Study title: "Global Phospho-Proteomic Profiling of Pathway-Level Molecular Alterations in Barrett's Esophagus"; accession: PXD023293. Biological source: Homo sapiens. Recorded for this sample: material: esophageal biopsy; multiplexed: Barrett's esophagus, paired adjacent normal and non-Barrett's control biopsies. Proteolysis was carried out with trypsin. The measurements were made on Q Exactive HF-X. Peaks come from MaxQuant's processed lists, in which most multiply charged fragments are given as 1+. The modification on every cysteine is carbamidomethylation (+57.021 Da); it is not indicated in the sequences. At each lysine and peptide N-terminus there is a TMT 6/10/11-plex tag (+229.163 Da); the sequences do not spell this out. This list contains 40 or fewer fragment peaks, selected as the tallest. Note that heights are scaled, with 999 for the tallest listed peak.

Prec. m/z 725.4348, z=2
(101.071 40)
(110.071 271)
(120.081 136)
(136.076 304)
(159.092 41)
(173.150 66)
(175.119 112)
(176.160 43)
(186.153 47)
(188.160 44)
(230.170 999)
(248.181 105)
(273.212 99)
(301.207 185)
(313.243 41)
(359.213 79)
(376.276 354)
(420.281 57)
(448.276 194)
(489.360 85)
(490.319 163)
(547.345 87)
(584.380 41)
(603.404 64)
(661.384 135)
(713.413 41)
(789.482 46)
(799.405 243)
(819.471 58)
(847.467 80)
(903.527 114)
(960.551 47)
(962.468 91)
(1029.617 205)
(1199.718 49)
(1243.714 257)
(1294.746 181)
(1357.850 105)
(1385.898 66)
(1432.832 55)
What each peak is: 376.28 (y1); 490.32 (y2); 603.40 (y3); 789.48 (y4); 903.53 (y5); 301.21 (b1); 448.28 (b2); 547.35 (b3); 661.38 (b4); 847.47 (b5); 960.55 (b6); 273.21 (a1); 420.28 (a2); 819.47 (a5); 120.08 (immonium F); 159.09 (immonium W); 230.17 (cleaved tag)
Possible peptides: {"AFVNWINK": "secure"}
Theoretical neutral mass: 1448.8546 Da | Explained intensity: 53% | Cleavages seen: 7 of 7 | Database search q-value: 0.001